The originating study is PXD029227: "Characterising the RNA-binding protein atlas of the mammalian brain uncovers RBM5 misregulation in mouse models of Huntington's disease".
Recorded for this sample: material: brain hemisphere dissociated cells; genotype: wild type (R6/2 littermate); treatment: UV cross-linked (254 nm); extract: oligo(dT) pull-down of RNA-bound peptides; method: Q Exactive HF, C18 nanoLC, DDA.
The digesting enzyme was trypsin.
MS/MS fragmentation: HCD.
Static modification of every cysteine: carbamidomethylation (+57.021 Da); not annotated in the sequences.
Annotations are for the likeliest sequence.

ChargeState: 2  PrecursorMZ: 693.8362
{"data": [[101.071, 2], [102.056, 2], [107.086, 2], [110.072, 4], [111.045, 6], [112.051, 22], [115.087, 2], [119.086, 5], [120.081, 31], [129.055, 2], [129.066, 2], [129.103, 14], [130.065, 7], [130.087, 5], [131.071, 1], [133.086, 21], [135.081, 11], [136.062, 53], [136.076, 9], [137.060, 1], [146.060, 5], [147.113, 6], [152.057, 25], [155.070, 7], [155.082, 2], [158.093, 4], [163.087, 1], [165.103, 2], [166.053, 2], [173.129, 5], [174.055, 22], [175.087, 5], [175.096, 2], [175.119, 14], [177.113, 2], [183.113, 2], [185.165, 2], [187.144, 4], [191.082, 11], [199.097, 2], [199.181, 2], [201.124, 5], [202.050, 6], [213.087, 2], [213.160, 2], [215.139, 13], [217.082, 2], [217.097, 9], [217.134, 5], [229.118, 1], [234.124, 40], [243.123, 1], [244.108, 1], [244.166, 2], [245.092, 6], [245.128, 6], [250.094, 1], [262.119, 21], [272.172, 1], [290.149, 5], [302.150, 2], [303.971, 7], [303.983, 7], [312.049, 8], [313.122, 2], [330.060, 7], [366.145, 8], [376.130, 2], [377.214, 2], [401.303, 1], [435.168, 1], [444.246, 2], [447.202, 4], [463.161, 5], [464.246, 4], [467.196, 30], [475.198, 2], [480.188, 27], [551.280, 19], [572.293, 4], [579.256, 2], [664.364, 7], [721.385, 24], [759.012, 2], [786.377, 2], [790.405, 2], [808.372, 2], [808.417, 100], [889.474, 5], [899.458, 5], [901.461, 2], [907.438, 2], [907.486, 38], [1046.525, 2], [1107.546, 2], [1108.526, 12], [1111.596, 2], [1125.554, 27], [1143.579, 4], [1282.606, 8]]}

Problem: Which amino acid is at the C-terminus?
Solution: Arginine, written R.

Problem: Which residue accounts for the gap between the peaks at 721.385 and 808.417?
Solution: It works out to 87.032, which fits serine (S) (residue mass 87.032).

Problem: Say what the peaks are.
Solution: 120.08 [immonium F] | 158.09 [y1-NH3] | 173.13 [LS-CO internal] | 175.12 [y1] | 183.11 [LS-H2O internal] | 201.12 [LS internal] | 234.12 [a2] | 244.11 [b2-H2O] | 245.09 [b2-NH3] | 262.12 [b2] | 366.15 [FW[+31.9898] internal] | 377.21 [y3] | 463.16 [b3-NH3] | 464.25 [y4] | 480.19 [b3] | 551.28 [y5] | 579.26 [b4] | 664.36 [y6] | 721.39 [y7] | 790.41 [y8-H2O] | 808.42 [y8] | 889.47 [y9-H2O] | 907.49 [y9] | 1107.55 [y10-H2O] | 1108.53 [y10-NH3] | 1125.55 [y10]

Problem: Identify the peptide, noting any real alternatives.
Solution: NFW[+31.9898]VSGLSSTTR (0.90)

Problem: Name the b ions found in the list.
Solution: b2, b3 and b4.